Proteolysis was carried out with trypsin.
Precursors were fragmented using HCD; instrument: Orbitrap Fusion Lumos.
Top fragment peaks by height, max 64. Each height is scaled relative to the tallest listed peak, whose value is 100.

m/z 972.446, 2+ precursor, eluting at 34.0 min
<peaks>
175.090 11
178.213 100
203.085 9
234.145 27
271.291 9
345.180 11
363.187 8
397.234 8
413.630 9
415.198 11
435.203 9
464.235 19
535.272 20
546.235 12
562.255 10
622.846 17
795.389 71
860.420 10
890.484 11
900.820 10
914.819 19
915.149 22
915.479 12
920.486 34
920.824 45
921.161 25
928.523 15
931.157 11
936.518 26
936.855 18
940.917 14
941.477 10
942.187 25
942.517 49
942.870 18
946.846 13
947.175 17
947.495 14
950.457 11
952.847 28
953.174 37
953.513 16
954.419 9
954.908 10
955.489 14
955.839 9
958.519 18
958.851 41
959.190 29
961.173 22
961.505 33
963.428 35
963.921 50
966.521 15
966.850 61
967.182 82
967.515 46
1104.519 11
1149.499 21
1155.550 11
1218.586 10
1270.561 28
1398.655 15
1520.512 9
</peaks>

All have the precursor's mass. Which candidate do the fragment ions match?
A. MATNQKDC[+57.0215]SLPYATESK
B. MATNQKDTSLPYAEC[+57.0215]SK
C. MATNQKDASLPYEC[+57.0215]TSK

A, i.e. MATNQKDC[+57.0215]SLPYATESK. b and y ions that find a matching peak: 10 for A, 6 for B and 6 for C.

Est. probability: 99%
Peak assignments:
175.09 a2
203.09 b2
234.15 y2
345.18 y3-18
363.19 y3
464.24 y4
535.27 y5
546.24 b5
562.26 internal PYATE
795.39 y7
1149.50 b10
1270.56 y11
1398.66 y12